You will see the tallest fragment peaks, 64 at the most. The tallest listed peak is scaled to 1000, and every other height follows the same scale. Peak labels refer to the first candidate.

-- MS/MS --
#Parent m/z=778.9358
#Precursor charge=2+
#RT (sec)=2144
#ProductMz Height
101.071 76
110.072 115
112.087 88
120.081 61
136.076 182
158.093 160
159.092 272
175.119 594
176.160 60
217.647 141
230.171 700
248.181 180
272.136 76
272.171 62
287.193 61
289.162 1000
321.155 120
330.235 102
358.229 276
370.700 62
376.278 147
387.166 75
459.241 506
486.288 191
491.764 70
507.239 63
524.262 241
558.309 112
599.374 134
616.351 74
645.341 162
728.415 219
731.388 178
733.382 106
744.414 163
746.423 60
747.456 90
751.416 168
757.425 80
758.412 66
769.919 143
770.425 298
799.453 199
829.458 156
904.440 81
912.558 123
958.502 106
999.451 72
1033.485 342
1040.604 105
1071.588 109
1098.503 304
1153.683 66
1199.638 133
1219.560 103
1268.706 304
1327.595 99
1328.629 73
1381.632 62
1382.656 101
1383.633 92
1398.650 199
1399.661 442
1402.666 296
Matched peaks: {"175.119": "y1 +R", "289.162": "y3 +GG", "645.341": "y6 +QLD", "758.412": "y7 +L", "829.458": "y8 +A", "958.502": "y9 +E", "1071.588": "y10 +L", "1199.638": "y11 +Q", "358.229": "b1 +[+229.1629]-Q", "486.288": "b2 +Q", "599.374": "b3 +L", "728.415": "b4 +E", "799.453": "b5 +A", "1040.604": "b7 +LQ", "1153.683": "b8 +L", "1268.706": "b9 +D", "158.093": "y1-NH3", "272.136": "y3-NH3", "387.166": "y4-NH3", "330.235": "a1", "769.919": "precursor-H2O 2+", "770.425": "precursor-NH3 2+", "101.071": "imm Q", "112.087": "imm R-NH3", "230.171": "intact tag"}
Plausible peptides:
* [+229.1629]-QQLEALQLDGGR (99%)
Formula: C63[13C]4H114N19[15N]O22
Theoretical neutral mass: 1555.8521 Da
Error: +3.2 ppm
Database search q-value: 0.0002
Precursor neutral mass: 1555.857 Da
Residues whose order the peaks leave open: none
Further peaks fit a co-eluting peptide: [+229.1629]-GGDVSVC[+57.0215]EWYR, charge 2, m/z 778.87; its peaks: b3 459.241, y3 524.262, b4 558.309, b6 744.414, b7 904.440, b8 1033.485, y8 1098.503, b9 1219.560

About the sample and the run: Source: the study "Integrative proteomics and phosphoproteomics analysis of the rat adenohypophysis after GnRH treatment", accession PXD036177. The origin of the sample is Rattus norvegicus. Protease: trypsin. The instrument in this experiment was Q Exactive HF; ions were fragmented by HCD.